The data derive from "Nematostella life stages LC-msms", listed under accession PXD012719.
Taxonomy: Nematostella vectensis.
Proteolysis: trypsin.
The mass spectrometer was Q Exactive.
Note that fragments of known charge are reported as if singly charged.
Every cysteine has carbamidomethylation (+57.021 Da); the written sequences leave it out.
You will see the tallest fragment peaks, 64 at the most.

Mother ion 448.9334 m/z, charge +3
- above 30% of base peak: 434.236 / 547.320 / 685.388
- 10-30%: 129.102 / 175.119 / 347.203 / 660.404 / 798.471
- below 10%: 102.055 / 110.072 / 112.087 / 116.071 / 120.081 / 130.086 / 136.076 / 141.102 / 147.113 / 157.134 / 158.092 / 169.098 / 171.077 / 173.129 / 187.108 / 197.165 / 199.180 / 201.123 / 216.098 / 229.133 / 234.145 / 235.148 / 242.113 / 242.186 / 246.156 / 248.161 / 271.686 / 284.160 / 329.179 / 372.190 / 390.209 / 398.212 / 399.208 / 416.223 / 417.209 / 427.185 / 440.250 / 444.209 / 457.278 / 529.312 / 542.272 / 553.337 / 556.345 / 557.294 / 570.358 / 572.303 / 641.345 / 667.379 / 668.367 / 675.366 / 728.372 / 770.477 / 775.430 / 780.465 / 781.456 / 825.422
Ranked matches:
1) LKTNIDIISTAR	fairly confident
2) KLTNIDIISTAR	doubtful
Modified residues: none
Formula: C58H105N17O19
Share of listed intensity explained: 70%
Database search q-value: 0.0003
Fragment annotation for the leading candidate:
175.12 → y1
246.16 → y2
347.20 → y3
434.24 → y4
547.32 → y5
660.40 → y6
775.43 → y7
242.19 → b2
457.28 → b4
570.36 → b5
685.39 → b6
798.47 → b7
158.09 → y1-NH3
229.13 → y2-NH3
416.22 → y4-H2O
417.21 → y4-NH3
529.31 → y5-H2O
440.25 → b4-NH3
553.34 → b5-NH3
667.38 → b6-H2O
668.37 → b6-NH3
780.47 → b7-H2O
770.48 → a7
173.13 → IS-CO internal
201.12 → IS internal
216.10 → TN internal
444.21 → TNID internal
112.09 → Imm-R-NH3